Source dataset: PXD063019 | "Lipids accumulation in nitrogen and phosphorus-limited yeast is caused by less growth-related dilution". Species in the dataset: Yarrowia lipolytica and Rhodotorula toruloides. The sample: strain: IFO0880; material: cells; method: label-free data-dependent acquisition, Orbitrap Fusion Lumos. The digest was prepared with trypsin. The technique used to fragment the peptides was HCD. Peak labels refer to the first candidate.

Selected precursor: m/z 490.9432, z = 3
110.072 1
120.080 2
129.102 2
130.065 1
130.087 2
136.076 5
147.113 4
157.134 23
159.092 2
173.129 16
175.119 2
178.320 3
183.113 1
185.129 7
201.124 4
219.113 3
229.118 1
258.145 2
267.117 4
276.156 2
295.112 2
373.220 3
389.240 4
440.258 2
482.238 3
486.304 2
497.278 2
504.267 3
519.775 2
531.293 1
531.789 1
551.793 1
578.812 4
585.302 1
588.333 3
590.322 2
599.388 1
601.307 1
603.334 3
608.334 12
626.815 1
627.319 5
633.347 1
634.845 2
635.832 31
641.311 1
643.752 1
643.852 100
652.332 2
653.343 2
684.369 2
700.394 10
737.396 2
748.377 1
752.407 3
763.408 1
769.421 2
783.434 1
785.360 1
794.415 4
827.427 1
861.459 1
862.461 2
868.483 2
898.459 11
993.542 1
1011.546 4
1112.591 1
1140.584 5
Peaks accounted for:
ion	m/z
y1-H2O	129.102
y1-NH3	130.087
y1	147.113
a2	157.134
b2	185.129
internal EV-CO	201.124
internal EV	229.118
y2-H2O	258.145
y2	276.156
y3	389.240
y4	504.267
y9++	551.793
y5	603.334
y10++	608.334
y11-H2O++	634.845
y11++	643.852
y12++	700.394
b7	769.421
b8	868.483
ID: ALALRDEVVDLEK
Assignment confidence: near certain
Other possibilities: n/a
Mods: none | Monoisotopic mass: 1469.8090 Da | Precursor error: -0.8 ppm | Matched intensity: 55% | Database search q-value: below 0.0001 | Neutral mass: 1469.808 Da | Order not fixed by the main ion series: R5-E7